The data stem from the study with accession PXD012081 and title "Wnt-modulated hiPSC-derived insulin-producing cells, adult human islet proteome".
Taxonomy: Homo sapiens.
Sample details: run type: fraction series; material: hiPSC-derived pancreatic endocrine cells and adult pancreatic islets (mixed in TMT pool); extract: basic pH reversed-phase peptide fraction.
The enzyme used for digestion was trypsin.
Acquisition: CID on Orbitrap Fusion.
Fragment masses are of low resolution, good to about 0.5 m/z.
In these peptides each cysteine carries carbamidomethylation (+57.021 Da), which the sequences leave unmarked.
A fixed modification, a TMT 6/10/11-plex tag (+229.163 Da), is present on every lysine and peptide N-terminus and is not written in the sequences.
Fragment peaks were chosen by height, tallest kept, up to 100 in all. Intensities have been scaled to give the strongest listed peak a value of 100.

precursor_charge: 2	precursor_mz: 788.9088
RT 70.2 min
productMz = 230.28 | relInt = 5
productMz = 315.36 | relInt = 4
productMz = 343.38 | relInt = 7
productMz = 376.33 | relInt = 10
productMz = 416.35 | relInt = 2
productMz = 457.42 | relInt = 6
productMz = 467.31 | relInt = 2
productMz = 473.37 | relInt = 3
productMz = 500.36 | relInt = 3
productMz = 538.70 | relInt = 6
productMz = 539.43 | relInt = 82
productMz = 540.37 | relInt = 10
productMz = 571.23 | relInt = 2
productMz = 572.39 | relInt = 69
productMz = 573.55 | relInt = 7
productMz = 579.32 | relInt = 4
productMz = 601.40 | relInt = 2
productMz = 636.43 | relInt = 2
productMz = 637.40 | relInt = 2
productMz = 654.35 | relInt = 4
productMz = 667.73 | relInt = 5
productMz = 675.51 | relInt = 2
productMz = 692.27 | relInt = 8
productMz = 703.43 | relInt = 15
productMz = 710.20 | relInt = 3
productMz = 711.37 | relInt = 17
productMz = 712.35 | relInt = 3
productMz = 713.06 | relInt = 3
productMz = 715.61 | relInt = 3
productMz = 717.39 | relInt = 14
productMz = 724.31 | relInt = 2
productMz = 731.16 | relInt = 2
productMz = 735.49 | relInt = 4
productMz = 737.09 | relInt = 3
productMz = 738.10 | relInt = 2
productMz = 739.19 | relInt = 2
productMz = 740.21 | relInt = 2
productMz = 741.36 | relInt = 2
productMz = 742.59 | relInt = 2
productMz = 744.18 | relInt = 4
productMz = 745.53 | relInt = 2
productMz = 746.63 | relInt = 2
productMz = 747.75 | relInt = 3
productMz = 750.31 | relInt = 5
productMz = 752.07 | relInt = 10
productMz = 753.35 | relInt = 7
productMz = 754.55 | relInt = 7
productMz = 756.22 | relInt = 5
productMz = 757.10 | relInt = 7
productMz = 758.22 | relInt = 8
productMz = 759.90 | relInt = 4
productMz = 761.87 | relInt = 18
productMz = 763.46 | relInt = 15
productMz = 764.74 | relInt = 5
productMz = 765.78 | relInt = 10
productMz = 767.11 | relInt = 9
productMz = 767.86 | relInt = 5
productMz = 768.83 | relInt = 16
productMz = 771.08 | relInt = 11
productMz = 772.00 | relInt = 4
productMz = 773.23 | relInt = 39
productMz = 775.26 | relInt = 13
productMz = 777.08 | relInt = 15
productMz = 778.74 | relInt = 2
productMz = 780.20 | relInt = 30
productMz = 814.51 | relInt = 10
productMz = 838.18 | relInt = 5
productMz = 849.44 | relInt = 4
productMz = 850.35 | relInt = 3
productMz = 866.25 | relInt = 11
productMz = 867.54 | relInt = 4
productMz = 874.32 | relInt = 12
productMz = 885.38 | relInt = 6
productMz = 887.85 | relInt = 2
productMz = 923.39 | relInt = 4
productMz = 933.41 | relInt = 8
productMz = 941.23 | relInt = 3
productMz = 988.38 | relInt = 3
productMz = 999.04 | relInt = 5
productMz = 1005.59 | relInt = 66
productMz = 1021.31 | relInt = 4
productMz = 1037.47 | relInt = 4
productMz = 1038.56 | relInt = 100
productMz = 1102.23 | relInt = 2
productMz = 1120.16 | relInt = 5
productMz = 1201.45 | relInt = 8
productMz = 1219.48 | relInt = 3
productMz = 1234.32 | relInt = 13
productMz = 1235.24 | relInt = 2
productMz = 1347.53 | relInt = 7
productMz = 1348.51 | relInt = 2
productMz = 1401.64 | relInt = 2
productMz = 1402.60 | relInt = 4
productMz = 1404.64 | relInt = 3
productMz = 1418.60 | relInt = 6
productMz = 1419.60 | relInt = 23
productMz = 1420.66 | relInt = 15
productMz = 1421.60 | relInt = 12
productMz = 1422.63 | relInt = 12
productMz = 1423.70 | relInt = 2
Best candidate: LNDMYGDYK
Certainty: firm
PTMs: only the fixed ones
Chemical formula: C65[13C]8H111N13[15N]2O21S
Error: +1.4 ppm
Share of listed intensity explained: 45%
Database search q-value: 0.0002
Protein match: Monocarboxylate transporter 1 (SLC16A1, P53985)
Observed mass: 1575.803 Da
Order taken from the database: none
Fragment annotation: a1 (315.36), b1 (343.38), y1 (376.33), b2 (457.42), y2 (539.43), y2 iso1 (540.37), b3 (572.39), b3 iso1 (573.55), y3-H2O (636.43), y3 (654.35), b4 (703.43), y4 (711.37), y4 iso1 (712.35), prec-H2O^2 (780.20), b5-NH3 (849.44), y6 (1005.59), b7 (1038.56)